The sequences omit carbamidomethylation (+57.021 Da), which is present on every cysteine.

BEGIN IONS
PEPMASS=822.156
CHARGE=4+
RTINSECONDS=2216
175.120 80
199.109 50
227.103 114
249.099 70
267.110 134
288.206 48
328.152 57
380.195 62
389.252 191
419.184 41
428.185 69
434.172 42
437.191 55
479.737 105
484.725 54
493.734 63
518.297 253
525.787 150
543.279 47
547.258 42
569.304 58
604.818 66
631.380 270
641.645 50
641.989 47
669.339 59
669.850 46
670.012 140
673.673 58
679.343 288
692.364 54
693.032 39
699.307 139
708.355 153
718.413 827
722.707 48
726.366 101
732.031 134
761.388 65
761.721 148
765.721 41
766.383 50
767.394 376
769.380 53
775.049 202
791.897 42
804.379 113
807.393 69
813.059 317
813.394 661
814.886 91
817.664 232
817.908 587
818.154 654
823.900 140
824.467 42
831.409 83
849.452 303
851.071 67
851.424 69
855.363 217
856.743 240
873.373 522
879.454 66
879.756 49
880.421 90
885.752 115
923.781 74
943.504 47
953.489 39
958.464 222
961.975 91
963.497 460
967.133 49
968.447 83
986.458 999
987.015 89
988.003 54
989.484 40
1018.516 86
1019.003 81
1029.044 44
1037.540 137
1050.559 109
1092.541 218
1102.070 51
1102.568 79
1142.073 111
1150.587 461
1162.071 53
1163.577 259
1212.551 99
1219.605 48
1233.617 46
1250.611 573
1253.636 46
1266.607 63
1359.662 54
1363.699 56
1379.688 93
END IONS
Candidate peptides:
1) ENSRPDSSLPETSKKEHISAENMSLETLR (confidence 99%)
Molecular formula: C135H225N41O52S; Monoisotopic mass: 3284.5943 Da; Source protein: DNA repair protein XRCC4 (XRCC4, Q13426); Species: Homo sapiens; Order not fixed by the main ion series: E1-N2, S3-D6, K15-H17
Annotated peaks: 175.120 -> y1 | 199.109 -> internal PE-28 | 227.103 -> internal PE | 249.099 -> internal EH-18 | 267.110 -> internal EH | 288.206 -> y2 | 328.152 -> internal PET | 380.195 -> internal EHI | 389.252 -> y3 | 428.185 -> b8-18^2 | 437.191 -> b8^2 | 484.725 -> b9-18^2 | 493.734 -> b9^2 | 518.297 -> y4 | 543.279 -> internal PETSK | 631.380 -> y5 | 641.645 -> b17^3 | 679.343 -> b18^3 | 699.307 -> b6 | 708.355 -> b19^3 | 718.413 -> y6 | 732.031 -> b20^3 | 761.388 -> y27^4 | 767.394 -> y20^3 | 775.049 -> b21^3 | 813.059 -> b22^3 | 813.394 -> b22^3 13C | 817.664 -> parent-18^4 | 817.908 -> parent-17^4 | 818.154 -> parent-17^4 13C | 849.452 -> y7 | 855.363 -> b8-18 | 856.743 -> b23^3 | 873.373 -> b8 | 879.454 -> y15^2 | 885.752 -> b24^3 | 943.504 -> y16^2 | 958.464 -> a9 | 961.975 -> b17^2 | 963.497 -> y8 | 968.447 -> b9-18 | 986.458 -> b9 | 987.015 -> y17^2 | 1018.516 -> b18^2 | 1037.540 -> y18^2 | 1092.541 -> y9 | 1102.070 -> y19^2 | 1102.568 -> y19^2 13C | 1142.073 -> y20-17^2 | 1150.587 -> y20^2 | 1162.071 -> b21^2 | 1163.577 -> y10 | 1212.551 -> b11 | 1250.611 -> y11 | 1363.699 -> y12

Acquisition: The sample material stems from Homo sapiens. Proteins were cut into peptides with trypsin. Fragmentation type: HCD.